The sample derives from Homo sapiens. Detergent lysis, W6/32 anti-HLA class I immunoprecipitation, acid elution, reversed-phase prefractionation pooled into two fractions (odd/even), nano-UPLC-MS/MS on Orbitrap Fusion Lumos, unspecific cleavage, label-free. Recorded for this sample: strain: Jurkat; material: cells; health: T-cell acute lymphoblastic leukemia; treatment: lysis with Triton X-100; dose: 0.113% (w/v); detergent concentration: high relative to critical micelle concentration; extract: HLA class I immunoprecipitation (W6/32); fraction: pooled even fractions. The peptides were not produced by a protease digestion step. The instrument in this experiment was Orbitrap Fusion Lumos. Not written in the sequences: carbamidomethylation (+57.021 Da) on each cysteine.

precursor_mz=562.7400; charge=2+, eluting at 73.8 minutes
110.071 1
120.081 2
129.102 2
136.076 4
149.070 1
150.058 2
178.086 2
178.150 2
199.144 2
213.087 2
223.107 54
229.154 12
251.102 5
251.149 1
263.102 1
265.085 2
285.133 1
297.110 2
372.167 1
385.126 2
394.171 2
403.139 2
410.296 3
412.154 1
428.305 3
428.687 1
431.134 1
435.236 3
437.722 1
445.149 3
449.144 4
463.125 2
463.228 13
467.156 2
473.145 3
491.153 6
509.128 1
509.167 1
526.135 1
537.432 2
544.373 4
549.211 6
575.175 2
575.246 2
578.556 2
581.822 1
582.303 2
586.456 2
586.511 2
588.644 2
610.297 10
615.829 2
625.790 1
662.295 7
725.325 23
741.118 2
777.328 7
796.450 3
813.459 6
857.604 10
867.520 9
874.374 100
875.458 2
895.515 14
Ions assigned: 150.058 -> y1 +M, 265.085 -> y2 +D, 412.154 -> y3 +F, 549.211 -> y4 +H, 662.295 -> y5 +I, 777.328 -> y6 +D, 874.374 -> y7 +P, 251.102 -> b2 +SY, 428.687 -> y7-H2O++, 223.107 -> a2, 213.087 -> internal-PD, 251.149 -> internal-IH, 263.102 -> internal-FD, 285.133 -> internal-HF, 463.228 -> internal-PDIH, 610.297 -> internal-PDIHF, 725.325 -> internal-PDIHFD, 110.071 -> immonium H, 120.081 -> immonium F, 136.076 -> immonium Y
Plausible peptides:
1. SYPDIHFDM: 99%
PTMs: none
Monoisotopic mass: 1123.4644 Da
Cleavages seen: 7 of 8
Source protein: Zinc finger protein Helios (IKZF2, Q9UKS7)
Position in protein: 293-301
Measured neutral mass: 1123.465 Da
Order taken from the database: S1-Y2